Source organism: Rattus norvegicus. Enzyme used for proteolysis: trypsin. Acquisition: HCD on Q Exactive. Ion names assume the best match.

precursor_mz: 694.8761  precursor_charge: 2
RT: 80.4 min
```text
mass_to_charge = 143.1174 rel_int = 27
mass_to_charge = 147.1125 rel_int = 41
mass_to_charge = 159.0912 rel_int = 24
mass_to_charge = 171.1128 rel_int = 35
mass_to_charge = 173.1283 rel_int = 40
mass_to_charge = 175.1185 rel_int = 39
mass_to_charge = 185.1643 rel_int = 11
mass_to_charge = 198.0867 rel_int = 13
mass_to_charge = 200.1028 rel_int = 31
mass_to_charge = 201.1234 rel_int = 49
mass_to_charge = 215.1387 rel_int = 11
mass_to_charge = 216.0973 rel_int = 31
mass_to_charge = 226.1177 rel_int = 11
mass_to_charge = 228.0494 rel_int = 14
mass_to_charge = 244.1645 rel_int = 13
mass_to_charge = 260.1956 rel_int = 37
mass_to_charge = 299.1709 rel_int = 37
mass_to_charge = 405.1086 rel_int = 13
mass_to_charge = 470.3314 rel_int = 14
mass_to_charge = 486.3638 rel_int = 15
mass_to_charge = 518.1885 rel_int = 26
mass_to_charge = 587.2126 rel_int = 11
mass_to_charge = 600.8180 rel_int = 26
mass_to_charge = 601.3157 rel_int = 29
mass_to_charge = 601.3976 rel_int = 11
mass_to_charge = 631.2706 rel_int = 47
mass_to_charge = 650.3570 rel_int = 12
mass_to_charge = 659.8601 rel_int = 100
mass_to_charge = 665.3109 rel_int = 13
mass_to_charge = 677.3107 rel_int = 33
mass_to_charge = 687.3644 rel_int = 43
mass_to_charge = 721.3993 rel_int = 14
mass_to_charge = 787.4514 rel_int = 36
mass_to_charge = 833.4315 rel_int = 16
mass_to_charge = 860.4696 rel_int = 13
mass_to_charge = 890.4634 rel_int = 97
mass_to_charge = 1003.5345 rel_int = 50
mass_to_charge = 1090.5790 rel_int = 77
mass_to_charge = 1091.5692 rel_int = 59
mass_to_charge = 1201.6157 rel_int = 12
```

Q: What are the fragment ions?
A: 147.1125 -> y1+; 260.1956 -> y2+; 486.3638 -> y4+; 787.4514 -> y7+; 890.4634 -> y8+; 1090.5790 -> y10+; 171.1128 -> b2+; 299.1709 -> b3+; 1201.6157 -> y11-NH3+; 600.8180 -> y11-H2O++; 143.1174 -> a2+; 173.1283 -> int. SL-CO; 198.0867 -> int. QS-H2O; 200.1028 -> int. AQ; 201.1234 -> int. SL; 216.0973 -> int. QS; 405.1086 -> int. CGED; 601.3157 -> y11-H2O++ isotope

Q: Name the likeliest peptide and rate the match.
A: VAQSLCGEDLIIK - 99%

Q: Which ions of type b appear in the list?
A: b2 and b3.

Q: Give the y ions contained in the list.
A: y1, y2, y4, y7, y8 and y10.